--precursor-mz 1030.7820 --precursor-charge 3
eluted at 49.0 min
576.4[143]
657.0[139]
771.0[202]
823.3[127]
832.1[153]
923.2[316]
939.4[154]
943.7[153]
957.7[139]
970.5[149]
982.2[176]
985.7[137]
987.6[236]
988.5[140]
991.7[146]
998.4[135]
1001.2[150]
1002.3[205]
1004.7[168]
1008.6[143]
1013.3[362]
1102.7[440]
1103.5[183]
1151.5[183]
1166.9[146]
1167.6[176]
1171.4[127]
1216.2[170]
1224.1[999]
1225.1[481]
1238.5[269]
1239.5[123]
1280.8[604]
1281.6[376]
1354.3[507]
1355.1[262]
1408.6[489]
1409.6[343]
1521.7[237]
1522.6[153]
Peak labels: 576.4 [y10++]; 771.0 [y13++]; 939.4 [y8]; 957.7 [y24+++]; 970.5 [b16++]; 987.6 [y17++]; 998.4 [b8-H2O]; 1102.7 [y19++]; 1151.5 [y10]; 1166.9 [y20++]; 1224.1 [y21++]; 1280.8 [y22++]; 1354.3 [y23++]; 1408.6 [b24++]
Candidate peptides:
1) YGYFLNEETSSC(cam)VTQC(cam)PDGSYEDIKK (confidence 90%)
Modifications: carbamidomethylation on C12 and carbamidomethylation on C16
Elemental formula: C133H196N32O49S2
Calculated mass: 3089.3270 Da
Error: -0.9 ppm
Bond coverage: 11 of 25
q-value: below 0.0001
Order taken from the database: Y1-G2, E8-T9, S10-V13, T14-C16, P17-D18, G19-I24

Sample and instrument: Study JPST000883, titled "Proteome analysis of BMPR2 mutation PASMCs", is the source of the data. The sample comes from Mus musculus. Sample details: material: pulmonary artery smooth muscle cells; genotype: BMPR2 mutant, PERK conditional knockout; treatment: hypoxia. The digestion used trypsin. The data come from Orbitrap Fusion ETD. Fragment tolerance: 0.5 m/z.